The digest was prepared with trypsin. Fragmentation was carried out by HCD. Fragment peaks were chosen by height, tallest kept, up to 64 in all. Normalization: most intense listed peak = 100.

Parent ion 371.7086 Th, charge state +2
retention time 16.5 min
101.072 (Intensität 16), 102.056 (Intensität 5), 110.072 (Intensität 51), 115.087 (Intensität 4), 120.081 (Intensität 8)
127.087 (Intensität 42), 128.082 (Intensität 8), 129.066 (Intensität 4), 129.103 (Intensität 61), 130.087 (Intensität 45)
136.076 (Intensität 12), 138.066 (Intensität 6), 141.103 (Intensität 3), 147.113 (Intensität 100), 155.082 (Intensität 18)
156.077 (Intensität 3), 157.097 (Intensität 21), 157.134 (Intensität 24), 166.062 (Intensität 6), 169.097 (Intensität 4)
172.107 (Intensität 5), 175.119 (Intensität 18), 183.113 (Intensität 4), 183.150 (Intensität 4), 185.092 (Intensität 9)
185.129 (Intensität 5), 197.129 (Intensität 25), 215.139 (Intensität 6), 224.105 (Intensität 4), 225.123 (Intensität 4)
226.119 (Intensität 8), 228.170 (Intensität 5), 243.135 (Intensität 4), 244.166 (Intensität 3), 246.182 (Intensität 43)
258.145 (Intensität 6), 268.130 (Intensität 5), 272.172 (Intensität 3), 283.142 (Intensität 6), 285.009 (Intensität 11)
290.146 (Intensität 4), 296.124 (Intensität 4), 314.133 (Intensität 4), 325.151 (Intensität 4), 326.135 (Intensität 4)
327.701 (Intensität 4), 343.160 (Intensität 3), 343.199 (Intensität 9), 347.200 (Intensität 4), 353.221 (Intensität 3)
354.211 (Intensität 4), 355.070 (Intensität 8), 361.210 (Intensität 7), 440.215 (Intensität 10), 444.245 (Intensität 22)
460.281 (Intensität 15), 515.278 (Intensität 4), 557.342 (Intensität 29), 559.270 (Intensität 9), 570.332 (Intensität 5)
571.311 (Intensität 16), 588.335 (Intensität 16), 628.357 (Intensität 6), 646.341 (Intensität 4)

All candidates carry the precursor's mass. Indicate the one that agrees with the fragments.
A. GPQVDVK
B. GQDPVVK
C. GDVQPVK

Answer: A
In terms of matched b and y ions, the counts are 8 for A, 3 for B and 3 for C.

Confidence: 99%
Marked peaks:
- 101.072: Imm-Q
- 127.087: a2
- 129.103: y1-H2O
- 130.087: y1-NH3
- 147.113: y1
- 155.082: b2
- 228.170: y2-H2O
- 246.182: y2
- 283.142: b3
- 343.160: QVD internal
- 343.199: y6 2+
- 361.210: y3
- 440.215: PQVD internal
- 460.281: y4
- 570.332: y5-H2O
- 571.311: y5-NH3
- 588.335: y5